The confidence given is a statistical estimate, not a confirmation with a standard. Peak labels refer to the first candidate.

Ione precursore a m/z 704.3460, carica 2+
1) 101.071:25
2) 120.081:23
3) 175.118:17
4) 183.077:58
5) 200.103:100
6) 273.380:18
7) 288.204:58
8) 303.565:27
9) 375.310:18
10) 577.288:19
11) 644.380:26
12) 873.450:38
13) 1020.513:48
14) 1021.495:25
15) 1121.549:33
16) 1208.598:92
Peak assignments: 175.118 = y1 +R; 288.204 = y2 +L; 644.380 = y5 +LQD; 873.450 = y7 +ND; 1020.513 = y8 +F; 1121.549 = y9 +T; 1208.598 = y10 +S; 200.103 = b2 +AQ; 183.077 = b2-NH3; 101.071 = imm. Q; 120.081 = imm. F
Potential peptides:
  AQSTFNDLQDLR | confident, 99%
Chemical formula: C59H94N18O22; Monoisotopic mass: 1406.6790 Da; Precursor mass error: -1.1 ppm; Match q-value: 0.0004; Measured neutral mass: 1406.677 Da; Order taken from the database: A1-Q2, N6-D7, L8-D10

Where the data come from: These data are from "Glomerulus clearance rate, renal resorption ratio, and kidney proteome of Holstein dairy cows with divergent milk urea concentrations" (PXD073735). Species: Bos taurus. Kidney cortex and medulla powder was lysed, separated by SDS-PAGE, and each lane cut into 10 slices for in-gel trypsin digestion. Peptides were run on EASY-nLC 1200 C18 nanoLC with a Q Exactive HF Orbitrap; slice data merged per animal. The sample: strain: German Holstein; material: kidney cortex and medulla; medium: total mixed ration, 15% crude protein. The proteins were cleaved with trypsin. Spectra from Q Exactive HF.